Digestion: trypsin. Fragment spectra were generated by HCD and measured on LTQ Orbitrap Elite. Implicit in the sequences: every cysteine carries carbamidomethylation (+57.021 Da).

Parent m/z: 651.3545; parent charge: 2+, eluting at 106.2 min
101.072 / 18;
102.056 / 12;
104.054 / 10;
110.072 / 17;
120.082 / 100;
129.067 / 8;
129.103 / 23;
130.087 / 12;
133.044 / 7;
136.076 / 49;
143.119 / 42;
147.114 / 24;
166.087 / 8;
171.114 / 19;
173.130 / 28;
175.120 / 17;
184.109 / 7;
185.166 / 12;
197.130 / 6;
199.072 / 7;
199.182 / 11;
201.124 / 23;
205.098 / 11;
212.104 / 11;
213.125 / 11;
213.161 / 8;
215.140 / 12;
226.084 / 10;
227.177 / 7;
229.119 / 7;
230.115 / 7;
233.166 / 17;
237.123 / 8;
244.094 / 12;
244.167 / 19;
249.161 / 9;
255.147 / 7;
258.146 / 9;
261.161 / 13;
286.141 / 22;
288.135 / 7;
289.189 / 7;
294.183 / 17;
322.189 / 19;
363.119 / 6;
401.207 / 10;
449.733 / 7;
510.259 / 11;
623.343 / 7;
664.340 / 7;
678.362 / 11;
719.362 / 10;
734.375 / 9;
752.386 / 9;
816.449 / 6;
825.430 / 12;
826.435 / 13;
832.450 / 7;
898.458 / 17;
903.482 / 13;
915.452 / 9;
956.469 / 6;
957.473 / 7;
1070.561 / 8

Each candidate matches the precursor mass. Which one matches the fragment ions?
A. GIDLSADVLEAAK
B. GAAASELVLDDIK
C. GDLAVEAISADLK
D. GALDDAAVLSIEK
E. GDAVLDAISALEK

Candidate A. Looking at matched b and y ions, we get 6 for A, 2 for B, 2 for C, 3 for D and 2 for E.

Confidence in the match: 0.99
Matched peaks:
143.119 a2
147.114 y1
129.103 y1-H2O
201.124 y2-NH3
286.141 b3
171.114 b2
903.482 y9
130.087 y1-NH3
102.056 imm. E
401.207 y4-NH3
258.146 a3
289.189 y3
816.449 y8